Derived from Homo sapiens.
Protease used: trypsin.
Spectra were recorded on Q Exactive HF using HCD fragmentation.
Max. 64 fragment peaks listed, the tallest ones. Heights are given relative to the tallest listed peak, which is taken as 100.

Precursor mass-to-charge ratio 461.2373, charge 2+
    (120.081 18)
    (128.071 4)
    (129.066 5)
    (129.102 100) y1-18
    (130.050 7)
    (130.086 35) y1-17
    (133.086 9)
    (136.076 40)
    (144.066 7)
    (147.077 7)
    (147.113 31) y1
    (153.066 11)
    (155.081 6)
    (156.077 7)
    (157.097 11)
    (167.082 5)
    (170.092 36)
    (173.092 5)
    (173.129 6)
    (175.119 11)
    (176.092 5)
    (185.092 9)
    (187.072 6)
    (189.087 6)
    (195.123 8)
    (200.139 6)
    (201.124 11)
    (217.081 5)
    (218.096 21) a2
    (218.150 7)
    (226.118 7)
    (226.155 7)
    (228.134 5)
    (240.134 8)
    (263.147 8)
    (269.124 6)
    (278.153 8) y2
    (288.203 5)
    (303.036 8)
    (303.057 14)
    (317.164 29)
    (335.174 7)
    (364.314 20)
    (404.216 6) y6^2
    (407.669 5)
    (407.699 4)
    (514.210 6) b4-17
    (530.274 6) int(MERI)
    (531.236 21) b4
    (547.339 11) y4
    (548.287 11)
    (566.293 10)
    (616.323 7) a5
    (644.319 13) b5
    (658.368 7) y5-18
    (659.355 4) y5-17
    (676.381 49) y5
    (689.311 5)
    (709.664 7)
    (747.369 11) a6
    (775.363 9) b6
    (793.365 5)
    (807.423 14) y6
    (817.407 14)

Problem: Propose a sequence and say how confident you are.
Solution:
1. NMERIMK (prob. 0.99)

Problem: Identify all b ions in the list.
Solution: b4, b5 and b6.

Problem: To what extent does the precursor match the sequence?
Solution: The deviation from the calculated m/z of 461.2359 is +3.1 ppm.